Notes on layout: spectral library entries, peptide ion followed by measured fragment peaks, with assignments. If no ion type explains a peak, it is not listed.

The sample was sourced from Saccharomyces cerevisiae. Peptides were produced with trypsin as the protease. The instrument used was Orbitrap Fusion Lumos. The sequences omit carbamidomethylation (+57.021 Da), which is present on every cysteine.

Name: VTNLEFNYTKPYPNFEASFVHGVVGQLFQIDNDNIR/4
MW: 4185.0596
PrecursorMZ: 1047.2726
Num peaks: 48
120.081 26 F immonium
173.129 18 a2
175.119 14 y1
183.112 9 b2-18
200.139 16 internal NL-28
201.123 11 b2
212.102 8 internal PN
216.098 11 internal TN
228.134 10 internal NL
230.150 11 internal TK
262.118 10 internal FN
276.133 12 internal FQ
297.155 27 b3-18
315.166 39 b3
329.182 9 internal TNL
357.176 10 internal NLE
400.255 14 a4
402.246 31 y3
428.250 12 b4
458.224 10 internal TNLE
485.240 8 y8-18^2
526.230 9 internal FNYT
557.291 15 b5
631.316 58 y5
746.343 79 y6
859.427 100 y7
912.976 13 y16^2
913.471 19 y16^2+i
969.475 12 y8-18
970.458 20 y8-17
987.486 81 y8
1134.553 67 y9
1210.604 9 b10
1247.633 21 y10
1253.622 10 y32^3
1358.677 27 y24^2
1375.693 9 y11
1415.698 9 y12-17
1432.719 35 y12
1433.719 35 y12+i
1470.224 16 b26^2
1470.725 34 b12
1480.228 13 y26-17^2
1488.739 39 y26^2
1531.796 27 y13
1687.876 22 y15
1824.937 9 y16
1825.942 11 y16+i
Confidence: 99%

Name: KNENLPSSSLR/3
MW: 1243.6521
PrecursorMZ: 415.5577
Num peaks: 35
157.097 5 internal PS-28
158.093 3 y1-17
175.119 15 y1
185.092 4 internal PS
201.123 2 internal SL
226.082 3 internal NE-18
226.119 4 b2-17
243.145 5 b2
244.093 12 internal NE
271.176 5 y2-17
288.203 5 y2
323.680 23 y6^2
340.126 2 internal NEN-18
354.177 3 b3-18
355.161 2 b3-17
357.177 3 internal ENL
358.136 8 internal NEN
358.208 3 y3-17
372.188 6 b3
375.235 11 y3
444.254 2 y4-18
445.239 2 y4-17
462.267 36 y4
469.204 55 b4-17
471.219 4 internal NENL
486.231 34 b4
531.289 7 y5-18
532.270 3 y5-17
549.300 98 y5
571.321 11 a5
581.304 3 b5-18
582.289 20 b5-17
599.315 25 b5
628.342 41 y6-18
646.353 100 y6
Confidence: 99%

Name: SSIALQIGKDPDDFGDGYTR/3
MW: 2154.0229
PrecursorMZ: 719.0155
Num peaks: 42
120.081 12 F immonium
136.076 18 Y immonium
157.134 6 internal IA-28
175.071 6 b2
175.119 12 y1
185.128 11 internal IA
186.124 13 internal GK
201.123 7 internal SI
214.155 6 internal LQ-28
242.150 16 internal LQ
270.145 40 b3-18
288.155 20 b3
301.151 10 internal GKD
313.187 16 internal ALQ
341.182 12 b4-18
359.192 26 b4
398.203 7 internal GKDP
414.234 13 internal IGKD
426.271 7 internal IALQ
454.266 7 b5-18
472.276 7 b5
496.251 42 y4
571.741 10 y10^2
582.325 5 b6-18
600.334 5 b6
611.280 12 y5
668.300 51 y6
693.303 8 y12^2
721.813 31 y13^2
778.355 25 y14^2
815.369 40 y7
833.378 17 y15-18^2
833.874 34 y15-17^2
842.386 11 y15^2
898.929 18 y16^2
930.396 33 y8
934.445 20 y17^2
1013.565 13 b10
1045.426 11 y9
1142.475 100 y10
1257.502 30 y11
1442.618 15 y13
Confidence: 99%

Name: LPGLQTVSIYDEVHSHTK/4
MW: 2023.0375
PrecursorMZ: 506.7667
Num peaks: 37
129.102 8 y1-18
136.076 28 Y immonium
143.118 15 internal GL-28
147.113 10 y1
171.113 8 internal GL
173.129 63 internal TV-28
201.123 20 internal TV
248.160 13 y2
251.103 7 internal YD-28
268.165 8 b3
279.098 9 internal YD
381.249 9 b4
385.219 8 y3
396.224 23 internal PGLQ
408.140 10 internal YDE
410.207 6 y10^3
472.251 23 y4
476.728 16 y8^2
497.273 7 internal PGLQT
509.308 27 b5
549.254 16 y9-18^2
558.260 95 y9^2
582.362 8 a6
591.300 6 y5-18
592.346 55 b6-18
609.311 31 y5
610.357 56 b6
614.802 21 y10^2
649.312 18 y11-18^2
658.318 100 y11^2
708.381 16 y6
709.425 6 b7
778.446 15 b8-18
837.422 18 y7
952.449 36 y8
1097.501 7 y9-18
1115.512 49 y9
Confidence: 99%